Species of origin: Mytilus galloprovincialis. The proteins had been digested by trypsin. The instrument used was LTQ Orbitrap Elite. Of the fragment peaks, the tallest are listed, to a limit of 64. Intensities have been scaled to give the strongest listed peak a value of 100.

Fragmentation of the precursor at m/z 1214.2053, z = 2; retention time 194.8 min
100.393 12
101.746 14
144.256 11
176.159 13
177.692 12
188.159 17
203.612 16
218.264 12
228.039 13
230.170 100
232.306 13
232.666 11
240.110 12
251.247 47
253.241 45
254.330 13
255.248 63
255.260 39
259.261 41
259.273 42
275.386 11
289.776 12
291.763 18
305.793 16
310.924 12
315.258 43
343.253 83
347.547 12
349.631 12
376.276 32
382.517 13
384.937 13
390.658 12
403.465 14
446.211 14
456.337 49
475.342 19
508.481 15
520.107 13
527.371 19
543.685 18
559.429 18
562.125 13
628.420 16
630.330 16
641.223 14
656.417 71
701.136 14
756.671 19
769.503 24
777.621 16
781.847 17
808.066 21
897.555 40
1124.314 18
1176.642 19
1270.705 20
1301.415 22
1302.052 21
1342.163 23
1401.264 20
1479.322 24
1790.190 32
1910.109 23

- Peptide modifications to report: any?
  Yes, it bears a TMT 6/10/11-plex tag on the N-terminus and a TMT 6/10/11-plex tag on K17.

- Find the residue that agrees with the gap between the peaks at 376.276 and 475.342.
  That is a gap of 99.066, so it matches valine (V) (residue mass 99.068).

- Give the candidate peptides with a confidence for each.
  #1 [TMT6plex]-LIAEIQLEQQSVEELVK[TMT6plex] [99%]

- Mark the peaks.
  230.170: tag ion | 315.258: a1 | 343.253: b1 | 376.276: y1 | 456.337: b2 | 475.342: y2 | 527.371: b3 | 628.420: a4 | 656.417: b4 | 769.503: b5 | 897.555: b6 | 1270.705: y9-H2O